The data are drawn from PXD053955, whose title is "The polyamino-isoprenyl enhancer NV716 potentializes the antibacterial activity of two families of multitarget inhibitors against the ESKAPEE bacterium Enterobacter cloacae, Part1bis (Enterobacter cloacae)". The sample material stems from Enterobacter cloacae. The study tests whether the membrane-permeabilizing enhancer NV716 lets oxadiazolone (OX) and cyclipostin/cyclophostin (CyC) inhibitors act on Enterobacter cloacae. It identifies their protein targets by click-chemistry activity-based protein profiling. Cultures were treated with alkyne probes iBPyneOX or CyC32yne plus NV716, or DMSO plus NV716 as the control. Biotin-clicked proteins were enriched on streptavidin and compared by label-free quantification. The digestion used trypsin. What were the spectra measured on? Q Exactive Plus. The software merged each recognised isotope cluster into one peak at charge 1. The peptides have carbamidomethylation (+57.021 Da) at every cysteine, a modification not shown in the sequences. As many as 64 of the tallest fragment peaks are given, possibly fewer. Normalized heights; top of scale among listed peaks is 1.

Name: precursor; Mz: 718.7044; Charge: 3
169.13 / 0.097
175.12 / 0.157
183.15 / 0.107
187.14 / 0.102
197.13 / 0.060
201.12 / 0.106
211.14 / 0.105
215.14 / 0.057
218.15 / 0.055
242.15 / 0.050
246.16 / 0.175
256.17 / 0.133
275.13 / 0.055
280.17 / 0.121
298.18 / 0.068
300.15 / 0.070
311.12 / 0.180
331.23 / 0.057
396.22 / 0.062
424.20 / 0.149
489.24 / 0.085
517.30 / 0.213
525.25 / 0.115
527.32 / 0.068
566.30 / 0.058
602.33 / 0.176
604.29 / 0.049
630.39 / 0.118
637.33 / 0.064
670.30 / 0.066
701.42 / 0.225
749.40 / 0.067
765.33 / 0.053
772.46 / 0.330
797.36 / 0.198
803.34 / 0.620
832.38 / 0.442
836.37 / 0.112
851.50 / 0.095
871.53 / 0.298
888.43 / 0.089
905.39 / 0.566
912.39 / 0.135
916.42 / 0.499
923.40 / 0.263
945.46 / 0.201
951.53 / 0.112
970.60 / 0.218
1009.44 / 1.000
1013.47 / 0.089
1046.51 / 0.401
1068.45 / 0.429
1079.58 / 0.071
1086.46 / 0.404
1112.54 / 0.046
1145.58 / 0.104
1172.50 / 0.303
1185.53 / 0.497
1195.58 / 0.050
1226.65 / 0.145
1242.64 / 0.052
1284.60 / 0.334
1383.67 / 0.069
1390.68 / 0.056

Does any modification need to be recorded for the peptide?
No, nothing to report.

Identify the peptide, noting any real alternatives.
1) AALISALQTLYPDCAIYDR: 0.99

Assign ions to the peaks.
1009.44 y(8)
1172.50 y(9)
797.36 y(6)
175.12 y(1)
912.39 y(7)
256.17 b(3)
851.50 b(9)-18
527.32 b(6)
637.33 y(5)
566.30 y(4)

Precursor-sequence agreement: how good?
Taking 718.7015 as the calculated m/z, the error equals +4.0 ppm.

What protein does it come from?
Ribosomal RNA large subunit methyltransferase I (rlmI, A0A7H8UIJ7), residues 138 to 156.

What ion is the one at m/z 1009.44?
The peak at m/z 1009.44 is the ion y(8), which here means the last 8 residues (PDCAIYDR), charge 1+.